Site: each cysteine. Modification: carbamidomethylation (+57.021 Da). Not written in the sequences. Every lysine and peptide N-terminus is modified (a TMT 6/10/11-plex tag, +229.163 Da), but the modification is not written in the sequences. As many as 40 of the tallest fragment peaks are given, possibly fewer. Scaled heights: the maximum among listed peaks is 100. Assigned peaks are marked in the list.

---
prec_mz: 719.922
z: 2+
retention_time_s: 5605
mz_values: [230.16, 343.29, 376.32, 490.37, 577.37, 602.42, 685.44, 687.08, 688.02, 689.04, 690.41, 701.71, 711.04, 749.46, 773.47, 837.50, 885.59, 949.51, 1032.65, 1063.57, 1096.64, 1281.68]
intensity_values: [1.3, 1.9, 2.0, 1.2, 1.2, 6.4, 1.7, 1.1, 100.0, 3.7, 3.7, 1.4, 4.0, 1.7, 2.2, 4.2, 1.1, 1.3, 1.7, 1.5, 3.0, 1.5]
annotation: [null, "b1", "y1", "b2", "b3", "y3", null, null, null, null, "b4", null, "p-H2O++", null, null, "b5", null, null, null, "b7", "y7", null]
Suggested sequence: IFSLM(+15.99)PEK
Chance of being right: 99%
Molecular formula: C61[13C]8H113N11[15N]2O17S
Monoisotopic mass: 1437.8307 Da
Matched intensity: 20%
Cleavages seen: 6 of 7
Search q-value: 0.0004
Species: Homo sapiens
Precursor neutral mass: 1437.829 Da
Stretches of unproven order: P6-E7

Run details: Sample: Homo sapiens. Sample details: fraction: 2. The protease used was trypsin. Precursors were fragmented using CID; instrument: Orbitrap Fusion Lumos. The fragment scans are low resolution (about ±0.5 m/z).